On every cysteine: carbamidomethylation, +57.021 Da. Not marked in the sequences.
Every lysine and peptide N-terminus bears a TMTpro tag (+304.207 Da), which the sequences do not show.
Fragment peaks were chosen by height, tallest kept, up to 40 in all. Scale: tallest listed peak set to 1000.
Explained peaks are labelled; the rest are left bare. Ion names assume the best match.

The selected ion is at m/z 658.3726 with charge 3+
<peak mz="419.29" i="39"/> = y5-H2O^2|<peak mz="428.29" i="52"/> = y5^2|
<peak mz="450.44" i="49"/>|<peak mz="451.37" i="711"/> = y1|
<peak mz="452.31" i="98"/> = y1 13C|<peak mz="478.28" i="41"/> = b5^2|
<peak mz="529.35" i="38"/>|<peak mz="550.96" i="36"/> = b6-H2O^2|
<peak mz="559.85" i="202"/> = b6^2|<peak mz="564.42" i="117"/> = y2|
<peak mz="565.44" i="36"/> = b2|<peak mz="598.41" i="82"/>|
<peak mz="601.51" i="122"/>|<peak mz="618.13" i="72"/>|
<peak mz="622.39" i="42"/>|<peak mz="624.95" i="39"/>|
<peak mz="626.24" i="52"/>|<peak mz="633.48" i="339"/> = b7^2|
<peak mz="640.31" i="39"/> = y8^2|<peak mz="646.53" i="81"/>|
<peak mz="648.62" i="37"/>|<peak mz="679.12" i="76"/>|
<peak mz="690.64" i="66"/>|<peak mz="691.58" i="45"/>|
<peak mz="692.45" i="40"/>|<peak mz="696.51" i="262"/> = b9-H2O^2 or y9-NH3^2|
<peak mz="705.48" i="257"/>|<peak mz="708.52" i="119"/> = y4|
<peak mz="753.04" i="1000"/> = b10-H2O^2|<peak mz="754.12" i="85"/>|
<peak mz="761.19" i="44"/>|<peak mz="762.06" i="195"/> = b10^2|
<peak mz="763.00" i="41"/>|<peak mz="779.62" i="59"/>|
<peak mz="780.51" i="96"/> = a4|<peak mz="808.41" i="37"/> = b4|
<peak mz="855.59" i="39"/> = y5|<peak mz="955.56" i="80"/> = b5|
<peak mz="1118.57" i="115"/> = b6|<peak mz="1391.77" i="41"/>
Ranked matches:
1. LFENFYFGSLK: 0.99
Modified residues: only the fixed ones | Molecular formula: C84[13C]14H143N15[15N]4O23 | Theoretical neutral mass: 1972.0955 Da | Precursor error: +0.2 ppm | Explained intensity: 73% | Bond coverage: 8 of 10 | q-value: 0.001 | Measured neutral mass: 1972.096 Da | Stretches of unproven order: L1-F2, G8-S9

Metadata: The sample is from Homo sapiens. Recorded for this sample: material: retina (macular punch inferior to fovea); mixed in multiplex: post-mortem interval 12 h and 18 h, 7 donors; fraction: high pH fraction 40% acetonitrile. Protease for the digest: trypsin. The mass spectrometer used was Orbitrap Eclipse, with CID as the fragmentation method. The fragment scans are low resolution (about ±0.5 m/z).